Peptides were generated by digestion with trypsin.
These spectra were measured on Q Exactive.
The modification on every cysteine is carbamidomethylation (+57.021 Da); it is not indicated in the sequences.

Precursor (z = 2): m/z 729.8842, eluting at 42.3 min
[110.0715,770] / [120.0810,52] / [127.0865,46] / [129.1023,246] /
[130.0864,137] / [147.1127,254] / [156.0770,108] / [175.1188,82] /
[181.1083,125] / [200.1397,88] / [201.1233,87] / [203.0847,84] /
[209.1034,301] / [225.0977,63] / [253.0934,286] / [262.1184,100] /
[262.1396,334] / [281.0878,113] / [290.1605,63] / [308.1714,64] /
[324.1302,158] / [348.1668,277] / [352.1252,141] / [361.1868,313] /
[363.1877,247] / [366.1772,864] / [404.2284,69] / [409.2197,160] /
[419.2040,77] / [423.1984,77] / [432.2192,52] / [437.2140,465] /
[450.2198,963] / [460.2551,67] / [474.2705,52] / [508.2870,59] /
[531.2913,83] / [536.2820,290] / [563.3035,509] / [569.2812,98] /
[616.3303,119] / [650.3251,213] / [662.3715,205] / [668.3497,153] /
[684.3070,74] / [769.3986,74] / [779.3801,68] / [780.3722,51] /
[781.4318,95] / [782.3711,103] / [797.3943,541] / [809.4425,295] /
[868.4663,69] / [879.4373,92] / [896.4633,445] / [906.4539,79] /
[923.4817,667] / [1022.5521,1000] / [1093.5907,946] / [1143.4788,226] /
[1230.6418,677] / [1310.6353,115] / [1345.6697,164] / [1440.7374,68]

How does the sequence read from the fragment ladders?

The precursor has m/z 729.8842 and charge 2+, which gives a neutral mass of 1457.754 Da.

Reading from the C-terminal end, the y series starts at water plus a proton (19.018):
y1 147.1127: +128.0949 = K
y2 262.1396: +115.0269 = D
y3 363.1877: +101.0481 = T
y4 450.2198: +87.0321 = S
y5 563.3035: +113.0837 = L/I
y6 662.3715: +99.0680 = V
y7 809.4425: +147.0710 = F
y8 923.4817: +114.0392 = N
y9 1022.5521: +99.0704 = V
y10 1093.5907: +71.0386 = A
y11 1230.6418: +137.0511 = H
y12 1345.6697: +115.0279 = D
MH+ exceeds the last y ion by 113.09, corresponding to L/I

b-ion ladder, read starting at the N-terminus, from a single proton (1.007):
b(n) 366.1772: +365.1699 = a gap of unknown composition
b(n) 437.2140: +71.0368 = A
b(n) 536.2820: +99.0680 = V
b(n) 650.3251: +114.0431 = N
b(n) 797.3943: +147.0692 = F
b(n) 896.4633: +99.0690 = V

The peptide in the match is IDHAVNFVISTDK, at 1457.751 Da by calculation. The mass differences alone cannot distinguish L from I.

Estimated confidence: 99%
Peak labels: 1022.55 (y9) | 450.22 (y4) | 1093.59 (y10) | 366.18 (b3) | 110.07 (imm(H)) | 1230.64 (y11) | 923.48 (y8) | 797.39 (b7) | 563.30 (y5) | 437.21 (b4) | 896.46 (b8) | 262.14 (y2) | 361.19 (internal VNF) | 209.10 (internal HA) | 809.44 (y7) | 536.28 (b5) | 253.09 (internal DH) | 348.17 (b3-18) | 147.11 (y1) | 363.19 (y3) | 129.10 (y1-18) | 650.33 (b6) | 662.37 (y6) | 1345.67 (y12) | 409.22 (a4) | 324.13 (internal DHA) | 130.09 (y1-17) | 181.11 (internal HA-28) | 262.12 (internal NF) | 879.44 (b8-17) | 201.12 (a2) | 906.45 (y8-17) | 419.20 (b4-18) | 423.20 (internal DHAV) | 769.40 (a7) | 868.47 (a8) | 779.38 (b7-18) | 460.26 (internal VNFV) | 308.17 (internal HAV) | 225.10 (internal DH-28) | 508.29 (a5) | 474.27 (internal NFVI) | 120.08 (imm(F)) | 780.37 (b7-17)